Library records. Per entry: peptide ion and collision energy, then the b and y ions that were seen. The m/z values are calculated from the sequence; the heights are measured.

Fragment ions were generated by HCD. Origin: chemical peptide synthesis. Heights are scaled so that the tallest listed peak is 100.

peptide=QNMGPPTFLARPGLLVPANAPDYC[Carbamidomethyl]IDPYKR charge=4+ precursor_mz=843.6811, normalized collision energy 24
add_peak(175.119, 5) y(1);
add_peak(243.109, 30) b(2);
add_peak(282.169, 8) y(4)²⁺;
add_peak(339.682, 1) y(5)²⁺;
add_peak(374.149, 16) b(3);
add_peak(431.171, 10) b(4);
add_peak(476.239, 1) y(7)²⁺;
add_peak(528.224, 1) b(5);
add_peak(557.771, 10) y(8)²⁺;
add_peak(560.600, 12) y(14)³⁺;
add_peak(563.330, 21) y(4);
add_peak(593.623, 1) y(15)³⁺;
add_peak(663.811, 26) y(10)²⁺;
add_peak(678.357, 6) y(5);
add_peak(699.330, 6) y(11)²⁺;
add_peak(720.370, 1) y(19)³⁺;
add_peak(740.890, 2) b(14)²⁺;
add_peak(756.351, 5) y(12)²⁺;
add_peak(772.404, 4) y(20)³⁺;
add_peak(791.441, 5) y(6);
add_peak(791.870, 2) y(13)²⁺;
add_peak(796.083, 8) y(21)³⁺;
add_peak(797.432, 4) b(15)²⁺;
add_peak(833.777, 11) y(22)³⁺;
add_peak(840.396, 100) y(14)²⁺;
add_peak(846.966, 13) b(16)²⁺;
add_peak(882.800, 10) y(23)³⁺;
add_peak(889.930, 6) y(15)²⁺;
add_peak(916.483, 5) y(24)³⁺;
add_peak(931.011, 1) b(18)²⁺;
add_peak(946.472, 4) y(16)²⁺;
add_peak(948.834, 20) y(25)³⁺;
add_peak(951.472, 5) y(7);
add_peak(981.185, 55) y(26)³⁺;
add_peak(986.476, 2) b(9);
add_peak(1000.192, 40) y(27)³⁺;
add_peak(1023.551, 3) b(20)²⁺;
add_peak(1031.525, 1) y(18)²⁺;
add_peak(1043.872, 20) y(28)³⁺;
add_peak(1080.051, 7) y(19)²⁺;
add_peak(1081.886, 2) y(29)³⁺;
add_peak(1114.535, 4) y(8);
add_peak(1229.562, 2) y(9);
add_peak(1326.615, 15) y(10);
add_peak(1679.785, 4) y(14);
add_peak(1692.925, 1) b(16)

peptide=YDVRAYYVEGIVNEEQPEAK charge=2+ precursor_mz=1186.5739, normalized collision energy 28
add_peak(147.113, 1) y(1);
add_peak(218.150, 11) y(2);
add_peak(444.245, 48) y(4);
add_peak(534.267, 3) b(4);
add_peak(572.304, 6) y(5);
add_peak(701.346, 6) y(6);
add_peak(768.367, 3) b(6);
add_peak(830.389, 1) y(7);
add_peak(931.431, 3) b(7);
add_peak(944.432, 9) y(8);
add_peak(964.955, 1) b(16)²⁺;
add_peak(1030.499, 7) b(8);
add_peak(1043.500, 8) y(9);
add_peak(1047.529, 100) y(18)²⁺;
add_peak(1113.521, 1) b(19)²⁺;
add_peak(1159.542, 8) b(9);
add_peak(1213.606, 6) y(11);
add_peak(1216.563, 2) b(10);
add_peak(1329.647, 6) b(11);
add_peak(1342.649, 1) y(12);
add_peak(1428.716, 6) b(12);
add_peak(1604.780, 1) y(14);
add_peak(1671.801, 1) b(14);
add_peak(1800.844, 1) b(15);
add_peak(1928.902, 3) b(16)

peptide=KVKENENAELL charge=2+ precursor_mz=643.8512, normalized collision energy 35
add_peak(132.102, 43) y(1);
add_peak(228.171, 25) b(2);
add_peak(245.186, 100) y(2);
add_peak(300.179, 1) b(5)²⁺;
add_peak(356.266, 13) b(3);
add_peak(364.701, 4) b(6)²⁺;
add_peak(374.229, 2) y(3);
add_peak(421.722, 14) b(7)²⁺;
add_peak(457.241, 29) b(8)²⁺;
add_peak(485.308, 10) b(4);
add_peak(521.762, 50) b(9)²⁺;
add_peak(578.304, 14) b(10)²⁺;
add_peak(599.351, 9) b(5);
add_peak(728.394, 22) b(6);
add_peak(842.437, 18) b(7);
add_peak(913.474, 33) b(8);
add_peak(1042.516, 86) b(9);
add_peak(1059.532, 3) y(9);
add_peak(1155.600, 10) b(10)

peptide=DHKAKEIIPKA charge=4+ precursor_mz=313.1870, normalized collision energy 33
add_peak(158.105, 7) y(3)²⁺;
add_peak(218.150, 52) y(2);
add_peak(237.126, 1) b(6)³⁺;
add_peak(253.093, 65) b(2);
add_peak(290.664, 9) b(5)²⁺;
add_peak(315.203, 100) y(3);
add_peak(355.185, 18) b(6)²⁺;
add_peak(381.188, 7) b(3);
add_peak(411.727, 27) b(7)²⁺;
add_peak(428.287, 1) y(4);
add_peak(452.225, 10) b(4);
add_peak(580.320, 5) b(5);
add_peak(709.363, 8) b(6)

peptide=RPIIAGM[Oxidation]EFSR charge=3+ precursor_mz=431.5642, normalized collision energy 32
add_peak(175.119, 27) y(1);
add_peak(205.113, 1) y(3)²⁺;
add_peak(240.668, 2) b(4)²⁺;
add_peak(254.161, 16) b(2);
add_peak(262.151, 35) y(2);
add_peak(276.187, 7) b(5)²⁺;
add_peak(304.698, 7) b(6)²⁺;
add_peak(343.152, 6) y(5)²⁺;
add_peak(367.245, 94) b(3);
add_peak(371.663, 1) y(6)²⁺;
add_peak(378.215, 1) b(7)²⁺;
add_peak(407.182, 1) y(7)²⁺;
add_peak(409.219, 62) y(3);
add_peak(480.329, 74) b(4);
add_peak(538.262, 87) y(4);
add_peak(551.366, 26) b(5);
add_peak(608.388, 100) b(6);
add_peak(685.297, 8) y(5);
add_peak(742.319, 18) y(6);
add_peak(755.423, 7) b(7);
add_peak(813.356, 11) y(7);
add_peak(884.466, 3) b(8)

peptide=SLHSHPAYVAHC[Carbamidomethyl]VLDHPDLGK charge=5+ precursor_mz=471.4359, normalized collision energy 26
add_peak(147.113, 15) y(1);
add_peak(201.123, 14) b(2);
add_peak(204.134, 10) y(2);
add_peak(265.153, 100) y(5)²⁺;
add_peak(281.640, 11) b(5)²⁺;
add_peak(317.218, 35) y(3);
add_peak(330.167, 5) b(6)²⁺;
add_peak(333.682, 10) y(6)²⁺;
add_peak(338.182, 15) b(3);
add_peak(365.685, 16) b(7)²⁺;
add_peak(385.194, 10) y(10)³⁺;
add_peak(400.868, 4) b(11)³⁺;
add_peak(425.214, 10) b(4);
add_peak(430.880, 11) y(11)³⁺;
add_peak(432.245, 14) y(4);
add_peak(447.217, 12) b(8)²⁺;
add_peak(447.738, 12) y(8)²⁺;
add_peak(454.559, 12) y(12)³⁺;
add_peak(487.235, 3) b(13)³⁺;
add_peak(487.582, 9) y(13)³⁺;
add_peak(496.751, 17) b(9)²⁺;
add_peak(497.272, 23) y(9)²⁺;
add_peak(529.298, 63) y(5);
add_peak(532.270, 14) b(10)²⁺;
add_peak(541.936, 25) y(14)³⁺;
add_peak(562.273, 30) b(5);
add_peak(563.272, 27) b(15)³⁺;
add_peak(565.615, 12) y(15)³⁺;
add_peak(577.287, 28) y(10)²⁺;
add_peak(597.966, 37) y(16)³⁺;
add_peak(600.799, 5) b(11)²⁺;
add_peak(608.958, 11) b(16)³⁺;
add_peak(645.817, 15) y(11)²⁺;
add_peak(666.357, 12) y(6);
add_peak(680.814, 8) b(12)²⁺;
add_peak(681.335, 23) y(12)²⁺;
add_peak(730.349, 9) b(13)²⁺;
add_peak(730.869, 16) y(13)²⁺;
add_peak(781.384, 8) y(7);
add_peak(812.401, 15) y(14)²⁺;
add_peak(844.404, 35) b(15)²⁺;
add_peak(847.920, 9) y(15)²⁺;
add_peak(894.468, 11) y(8);
add_peak(992.495, 3) b(9);
add_peak(1063.532, 5) b(10);
add_peak(1153.567, 3) y(10)

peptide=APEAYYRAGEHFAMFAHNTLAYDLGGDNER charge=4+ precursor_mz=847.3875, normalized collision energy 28
add_peak(169.097, 25) b(2);
add_peak(175.119, 13) y(1);
add_peak(298.140, 18) b(3);
add_peak(369.177, 8) b(4);
add_peak(418.204, 24) y(3);
add_peak(533.231, 4) y(4);
add_peak(590.253, 21) y(5);
add_peak(623.286, 20) b(11)²⁺;
add_peak(641.960, 4) y(17)³⁺;
add_peak(647.274, 100) y(6);
add_peak(650.630, 5) b(17)³⁺;
add_peak(665.639, 6) y(18)³⁺;
add_peak(688.644, 24) b(18)³⁺;
add_peak(695.304, 4) b(6);
add_peak(696.820, 23) b(12)²⁺;
add_peak(719.334, 4) y(13)²⁺;
add_peak(722.327, 36) b(19)³⁺;
add_peak(732.339, 19) b(13)²⁺;
add_peak(760.021, 17) b(20)³⁺;
add_peak(760.348, 84) y(20)³⁺;
add_peak(760.358, 84) y(7);
add_peak(783.701, 15) b(21)³⁺;
add_peak(787.863, 6) y(14)²⁺;
add_peak(797.859, 8) b(14)²⁺;
add_peak(823.382, 7) y(15)²⁺;
add_peak(851.405, 4) b(7);
add_peak(871.393, 21) b(15)²⁺;
add_peak(875.385, 49) y(8);
add_peak(876.397, 38) b(23)³⁺;
add_peak(896.916, 4) y(16)²⁺;
add_peak(906.912, 15) b(16)²⁺;
add_peak(922.442, 4) b(8);
add_peak(962.436, 4) y(17)²⁺;
add_peak(975.441, 9) b(17)²⁺;
add_peak(990.449, 3) b(27)³⁺;
add_peak(997.955, 9) y(18)²⁺;
add_peak(1032.463, 5) b(18)²⁺;
add_peak(1038.449, 55) y(9);
add_peak(1071.477, 5) b(29)³⁺;
add_peak(1071.489, 5) y(19)²⁺;
add_peak(1073.484, 10) y(28)³⁺;
add_peak(1082.987, 4) b(19)²⁺;
add_peak(1105.835, 4) y(29)³⁺;
add_peak(1108.506, 12) b(10);
add_peak(1109.486, 59) y(10);
add_peak(1139.529, 9) b(20)²⁺;
add_peak(1140.019, 10) y(20)²⁺;
add_peak(1175.047, 11) b(21)²⁺;
add_peak(1222.570, 16) y(11);
add_peak(1314.092, 5) b(23)²⁺;
add_peak(1323.618, 13) y(12);
add_peak(1437.661, 8) y(13)

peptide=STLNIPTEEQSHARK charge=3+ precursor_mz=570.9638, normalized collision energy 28
add_peak(147.113, 1) y(1);
add_peak(189.087, 9) b(2);
add_peak(302.171, 1) b(3);
add_peak(303.214, 1) y(2);
add_peak(363.704, 1) y(6)²⁺;
add_peak(374.251, 1) y(3);
add_peak(416.214, 7) b(4);
add_peak(428.225, 1) y(7)²⁺;
add_peak(492.746, 1) y(8)²⁺;
add_peak(529.298, 4) b(5);
add_peak(543.270, 3) y(9)²⁺;
add_peak(591.797, 100) y(10)²⁺;
add_peak(598.342, 1) y(5);
add_peak(648.339, 14) y(11)²⁺;
add_peak(705.360, 19) y(12)²⁺;
add_peak(726.401, 1) y(6);
add_peak(727.398, 1) b(7);
add_peak(761.902, 17) y(13)²⁺;
add_peak(812.426, 1) y(14)²⁺;
add_peak(855.443, 1) y(7);
add_peak(856.441, 1) b(8);
add_peak(984.486, 1) y(8);
add_peak(985.484, 1) b(9);
add_peak(1085.533, 1) y(9);
add_peak(1182.586, 4) y(10)

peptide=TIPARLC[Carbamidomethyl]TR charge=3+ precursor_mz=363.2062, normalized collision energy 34
add_peak(175.119, 21) y(1);
add_peak(215.139, 5) b(2);
add_peak(276.167, 2) y(2);
add_peak(353.195, 5) y(5)²⁺;
add_peak(388.713, 16) y(6)²⁺;
add_peak(436.197, 3) y(3);
add_peak(437.240, 100) y(7)²⁺;
add_peak(549.281, 8) y(4)

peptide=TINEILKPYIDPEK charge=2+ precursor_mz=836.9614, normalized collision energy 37
add_peak(147.113, 42) y(1);
add_peak(215.139, 43) b(2);
add_peak(276.155, 24) y(2);
add_peak(329.182, 32) b(3);
add_peak(373.208, 100) y(3);
add_peak(458.225, 45) b(4);
add_peak(488.235, 16) y(4);
add_peak(571.309, 8) b(5);
add_peak(601.319, 7) y(5);
add_peak(861.435, 44) y(7);
add_peak(989.530, 20) y(8);
add_peak(1102.614, 13) y(9)

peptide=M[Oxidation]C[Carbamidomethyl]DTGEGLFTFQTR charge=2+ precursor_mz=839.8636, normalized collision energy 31
add_peak(175.119, 19) y(1);
add_peak(276.167, 21) y(2);
add_peak(308.073, 59) b(2);
add_peak(404.225, 29) y(3);
add_peak(423.100, 39) b(3);
add_peak(524.148, 18) b(4);
add_peak(551.294, 41) y(4);
add_peak(581.169, 6) b(5);
add_peak(652.341, 64) y(5);
add_peak(710.212, 6) b(6);
add_peak(767.233, 4) b(7);
add_peak(799.410, 83) y(6);
add_peak(880.318, 4) b(8);
add_peak(912.494, 22) y(7);
add_peak(969.515, 100) y(8);
add_peak(1027.386, 1) b(9);
add_peak(1098.558, 26) y(9);
add_peak(1155.579, 70) y(10);
add_peak(1256.627, 45) y(11);
add_peak(1371.654, 32) y(12);
add_peak(1531.685, 5) y(13)

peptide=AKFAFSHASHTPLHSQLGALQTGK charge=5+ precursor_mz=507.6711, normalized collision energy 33
add_peak(147.113, 37) y(1);
add_peak(200.139, 75) b(2);
add_peak(204.134, 62) y(2);
add_peak(217.124, 2) y(4)²⁺;
add_peak(273.666, 12) y(5)²⁺;
add_peak(305.182, 100) y(3);
add_peak(347.208, 18) b(3);
add_peak(395.206, 9) b(7)²⁺;
add_peak(395.865, 9) b(11)³⁺;
add_peak(418.238, 9) y(12)³⁺;
add_peak(418.245, 9) b(4);
add_peak(430.724, 21) b(8)²⁺;
add_peak(433.241, 67) y(4);
add_peak(474.240, 11) b(9)²⁺;
add_peak(511.597, 16) b(14)³⁺;
add_peak(540.607, 15) b(15)³⁺;
add_peak(542.770, 12) b(10)²⁺;
add_peak(546.325, 49) y(5);
add_peak(570.312, 22) y(11)²⁺;
add_peak(583.294, 43) b(16)³⁺;
add_peak(593.294, 33) b(11)²⁺;
add_peak(617.362, 37) y(6);
add_peak(620.988, 10) b(17)³⁺;
add_peak(628.334, 13) y(18)³⁺;
add_peak(639.995, 41) b(18)³⁺;
add_peak(652.345, 12) b(6);
add_peak(657.345, 16) y(19)³⁺;
add_peak(674.383, 97) y(7);
add_peak(675.380, 56) y(13)²⁺;
add_peak(698.362, 16) b(13)²⁺;
add_peak(706.368, 14) y(20)³⁺;
add_peak(730.047, 10) y(21)³⁺;
add_peak(766.891, 12) b(14)²⁺;
add_peak(787.467, 20) y(8);
add_peak(789.404, 6) b(7);
add_peak(810.408, 8) b(15)²⁺;
add_peak(860.441, 21) b(8);
add_peak(873.468, 7) y(17)²⁺;
add_peak(874.437, 7) b(16)²⁺;
add_peak(959.490, 10) b(18)²⁺;
add_peak(995.008, 8) b(19)²⁺;
add_peak(1002.558, 11) y(10)